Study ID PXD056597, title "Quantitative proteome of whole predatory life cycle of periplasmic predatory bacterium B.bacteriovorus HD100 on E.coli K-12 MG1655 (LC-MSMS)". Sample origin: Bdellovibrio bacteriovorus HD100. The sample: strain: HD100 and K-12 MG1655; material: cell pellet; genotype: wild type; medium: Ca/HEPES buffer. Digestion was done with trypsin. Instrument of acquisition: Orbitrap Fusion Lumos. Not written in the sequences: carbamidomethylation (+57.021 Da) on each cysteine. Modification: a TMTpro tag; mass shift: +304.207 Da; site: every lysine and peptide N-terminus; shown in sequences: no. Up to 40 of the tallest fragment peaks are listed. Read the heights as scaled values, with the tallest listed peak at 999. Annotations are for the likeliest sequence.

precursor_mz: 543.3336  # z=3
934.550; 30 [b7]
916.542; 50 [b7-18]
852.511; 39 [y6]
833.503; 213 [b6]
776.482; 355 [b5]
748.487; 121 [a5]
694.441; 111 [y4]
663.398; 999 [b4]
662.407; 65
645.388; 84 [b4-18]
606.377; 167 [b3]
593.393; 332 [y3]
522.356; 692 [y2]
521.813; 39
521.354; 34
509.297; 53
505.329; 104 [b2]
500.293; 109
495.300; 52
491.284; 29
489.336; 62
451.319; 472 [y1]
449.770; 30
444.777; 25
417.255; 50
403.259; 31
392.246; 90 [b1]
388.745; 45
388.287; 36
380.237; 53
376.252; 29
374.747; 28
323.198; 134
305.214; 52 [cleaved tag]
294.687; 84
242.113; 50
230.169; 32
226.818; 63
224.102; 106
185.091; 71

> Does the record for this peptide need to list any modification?
No modification to report.

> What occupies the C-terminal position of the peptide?
Lysine (K)

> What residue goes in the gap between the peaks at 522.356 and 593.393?
Measured gap 71.037 versus residue mass 71.037: a match to alanine (A).

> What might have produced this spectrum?
SLTGIGTTAAK
Conf.: firm, 99%
Runners-up: none in contention